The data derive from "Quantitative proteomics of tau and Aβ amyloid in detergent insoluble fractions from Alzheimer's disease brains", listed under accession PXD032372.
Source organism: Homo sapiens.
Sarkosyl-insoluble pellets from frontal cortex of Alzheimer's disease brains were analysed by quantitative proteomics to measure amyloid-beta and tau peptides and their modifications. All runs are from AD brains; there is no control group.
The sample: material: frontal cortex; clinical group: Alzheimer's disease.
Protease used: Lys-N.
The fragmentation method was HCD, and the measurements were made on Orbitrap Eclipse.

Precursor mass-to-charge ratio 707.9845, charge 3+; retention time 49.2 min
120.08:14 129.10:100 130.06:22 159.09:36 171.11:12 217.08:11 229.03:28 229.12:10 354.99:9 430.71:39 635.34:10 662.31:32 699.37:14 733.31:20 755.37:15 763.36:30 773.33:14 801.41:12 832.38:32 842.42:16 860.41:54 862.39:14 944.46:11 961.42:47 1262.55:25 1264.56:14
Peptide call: KVEDTC[+57.0215]VEWDPTGGKGQES (strong)
Modified residues: carbamidomethylation on C6 | Theoretical neutral mass: 2120.9321 Da | Mass error: -0.2 ppm | Share of listed intensity explained: 52% | Cleavages seen: 6 of 18 | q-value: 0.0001 | From protein: FSD1-like protein (FSD1L, Q9BXM9) | Position in protein: 314-332 | Neutral mass: 2120.932 Da
Annotation:
ion	m/z
y9	860.41
b8	961.42
y9^2+	430.71
imm. W	159.09
b7	832.38
y7	662.31
y8	763.36
b10	1262.55
b6	733.31
y2-H2O	217.08
int(VE)	229.12